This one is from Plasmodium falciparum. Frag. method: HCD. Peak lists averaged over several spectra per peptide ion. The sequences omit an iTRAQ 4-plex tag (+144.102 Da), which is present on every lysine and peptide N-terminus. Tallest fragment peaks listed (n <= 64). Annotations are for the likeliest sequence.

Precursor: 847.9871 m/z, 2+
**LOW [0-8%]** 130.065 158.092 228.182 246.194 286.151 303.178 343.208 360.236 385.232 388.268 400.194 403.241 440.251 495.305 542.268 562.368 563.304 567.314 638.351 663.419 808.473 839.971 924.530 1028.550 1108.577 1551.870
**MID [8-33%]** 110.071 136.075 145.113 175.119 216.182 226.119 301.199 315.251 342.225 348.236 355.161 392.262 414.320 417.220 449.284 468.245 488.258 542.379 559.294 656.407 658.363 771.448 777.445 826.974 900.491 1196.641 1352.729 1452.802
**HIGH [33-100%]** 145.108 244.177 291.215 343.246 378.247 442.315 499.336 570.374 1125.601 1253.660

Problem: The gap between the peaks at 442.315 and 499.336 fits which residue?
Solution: gap=57.021; residue=glycine (G); residue mass=57.021

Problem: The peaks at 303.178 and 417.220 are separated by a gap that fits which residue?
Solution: The two peaks differ by 114.042; this matches asparagine (N), residue mass 114.043.

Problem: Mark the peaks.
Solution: y1 +R at 175.119, y2 +Q at 303.178, y3 +N at 417.220, y4 +A at 488.258, y5 +A at 559.294, y6 +V at 658.363, y7 +I at 771.448, y8 +E at 900.491, y9 +Q at 1028.550, y10 +P at 1125.601, y10(2+) at 563.304, y11 +A at 1196.641, y12 +G at 1253.660, y13 +V at 1352.729, b1 +V at 244.177, b2 +V at 343.246, b3 +V at 442.315, b4 +G at 499.336, b5 +A at 570.374, b8 +PQE at 924.530, y1-NH3 at 158.092, y2-NH3 at 286.151, y3-NH3 at 400.194, y5-NH3 at 542.268, y10-NH3 at 1108.577, a1 at 216.182, a2 at 315.251, a3 at 414.320, a5 at 542.379, PQ internal at 226.119, PQE internal at 355.161, PQEI internal at 468.245, PQEIV internal at 567.314, PQEIVA internal at 638.351, tag ion at 145.108

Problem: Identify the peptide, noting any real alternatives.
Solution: VVVGAPQEIVAANQR
Est. probability: 99%
Lower-ranked matches: none found

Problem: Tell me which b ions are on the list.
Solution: b1, b2, b3, b4, b5 and b8.

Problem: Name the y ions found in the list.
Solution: y1, y2, y3, y4, y5, y6, y7, y8, y9, y10, y11, y12 and y13.